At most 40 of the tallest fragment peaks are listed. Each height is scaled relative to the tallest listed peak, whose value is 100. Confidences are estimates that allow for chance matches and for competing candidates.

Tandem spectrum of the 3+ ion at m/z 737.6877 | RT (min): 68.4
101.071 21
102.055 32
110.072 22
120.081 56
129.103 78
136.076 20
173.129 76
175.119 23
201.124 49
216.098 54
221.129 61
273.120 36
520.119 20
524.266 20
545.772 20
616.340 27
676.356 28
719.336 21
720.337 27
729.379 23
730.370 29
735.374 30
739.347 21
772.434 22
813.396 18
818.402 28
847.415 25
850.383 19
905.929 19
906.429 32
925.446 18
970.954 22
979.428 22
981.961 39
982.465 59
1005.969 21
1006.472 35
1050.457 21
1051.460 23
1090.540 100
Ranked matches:
1. SLAEGESVEFAIESESDGRAK, about even
Precursor neutral mass: 2210.041 Da
Fragment assignments:
| m/z | ion |
|---|---|
| 129.103 | y1-H2O |
| 173.129 | a2 |
| 120.081 | imm(F) |
| 201.124 | b2 |
| 1006.472 | y19 2+ 13C |
| 906.429 | y17 2+ 13C |
| 102.055 | imm(E) |
| 1005.969 | y19 2+ |
| 905.929 | y17 2+ |

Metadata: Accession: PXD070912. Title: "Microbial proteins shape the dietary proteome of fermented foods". Sample details: material: tempeh; extract: SDS lysate, S-Trap tryptic peptides. The protein sample was treated with trypsin for digestion. Fragmentation by HCD; spectra measured on Orbitrap Exploris 480.